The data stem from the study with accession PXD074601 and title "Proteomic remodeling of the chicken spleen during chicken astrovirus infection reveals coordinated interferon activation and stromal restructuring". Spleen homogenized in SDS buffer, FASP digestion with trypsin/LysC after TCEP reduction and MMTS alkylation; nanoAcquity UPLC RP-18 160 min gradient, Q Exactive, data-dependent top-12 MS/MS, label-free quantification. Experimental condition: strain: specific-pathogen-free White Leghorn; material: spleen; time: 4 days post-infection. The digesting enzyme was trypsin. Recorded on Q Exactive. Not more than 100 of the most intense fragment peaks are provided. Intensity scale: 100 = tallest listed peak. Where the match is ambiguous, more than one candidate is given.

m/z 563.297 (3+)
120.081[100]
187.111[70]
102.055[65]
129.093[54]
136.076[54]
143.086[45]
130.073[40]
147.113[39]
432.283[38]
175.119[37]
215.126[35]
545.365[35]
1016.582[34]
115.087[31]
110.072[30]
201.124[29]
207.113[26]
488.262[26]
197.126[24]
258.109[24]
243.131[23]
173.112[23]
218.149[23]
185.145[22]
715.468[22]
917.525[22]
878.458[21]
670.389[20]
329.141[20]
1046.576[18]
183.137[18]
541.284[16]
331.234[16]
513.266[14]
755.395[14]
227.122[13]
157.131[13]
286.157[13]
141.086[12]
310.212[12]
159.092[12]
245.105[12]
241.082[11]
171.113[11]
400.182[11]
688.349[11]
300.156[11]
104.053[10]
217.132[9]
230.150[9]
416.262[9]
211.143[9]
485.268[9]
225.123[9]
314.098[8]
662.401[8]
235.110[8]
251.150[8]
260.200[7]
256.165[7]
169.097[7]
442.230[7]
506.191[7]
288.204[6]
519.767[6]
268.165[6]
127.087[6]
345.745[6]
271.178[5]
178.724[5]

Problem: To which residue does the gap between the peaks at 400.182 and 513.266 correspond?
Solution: The separation is 113.084, consistent with leucine or isoleucine (L/I) at residue mass 113.084.

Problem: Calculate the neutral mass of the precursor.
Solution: In daltons, 1686.869, from (m/z − 1.00728) × 3.

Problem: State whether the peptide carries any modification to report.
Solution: No, nothing to report.

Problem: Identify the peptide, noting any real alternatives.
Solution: {"AAAGELEEDSGLLTLAK": "99%"}

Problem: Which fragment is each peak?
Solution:
immonium E	102.06
a2	115.09
y1	147.11
y2-NH3	201.12
y2	218.15
int(AGE)	258.11
int(GEL)	300.16
y3	331.23
b5	400.18
y4	432.28
a6	485.27
b6	513.27
y5	545.37
y7	715.47
y9	917.53
y10	1046.58